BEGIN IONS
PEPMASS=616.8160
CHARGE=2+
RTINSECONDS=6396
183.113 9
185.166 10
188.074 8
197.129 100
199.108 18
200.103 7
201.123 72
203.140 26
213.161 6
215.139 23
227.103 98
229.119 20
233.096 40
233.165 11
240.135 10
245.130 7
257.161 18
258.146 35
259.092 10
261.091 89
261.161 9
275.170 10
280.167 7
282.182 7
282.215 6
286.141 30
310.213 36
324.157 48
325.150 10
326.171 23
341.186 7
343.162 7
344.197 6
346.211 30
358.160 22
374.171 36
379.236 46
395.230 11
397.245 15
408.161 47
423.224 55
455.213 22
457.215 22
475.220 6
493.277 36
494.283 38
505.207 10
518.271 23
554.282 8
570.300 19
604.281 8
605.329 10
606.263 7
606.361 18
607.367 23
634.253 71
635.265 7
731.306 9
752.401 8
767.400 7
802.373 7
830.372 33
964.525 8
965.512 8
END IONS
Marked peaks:
ion	m/z
y2	203.140
a2	233.096
b2	261.091
internal PVI	310.213
internal PEP	324.157
internal EPV	326.171
internal EFP	374.171
internal PVIS	397.245
b3	408.161
internal PEPV	423.224
b4	505.207
b5	634.253
b6	731.306
b7	830.372
Likeliest peptide: MEFPEPVISIA
Probability correct: 75%
Lower-ranked matches: MEFPEPVISLA (25%)

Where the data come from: The sample: organism: Escherichia coli prey with Bdellovibrio bacteriovorus predator; strain: B. bacteriovorus HD100 Δbd0875 on E. coli S17-1; material: empty bdelloplasts enriched by Percoll gradient; genotype: predator deletion of bd0875 (MIDAS adhesin). Cleaved with trypsin. Instrument and fragmentation method: Q Exactive, HCD.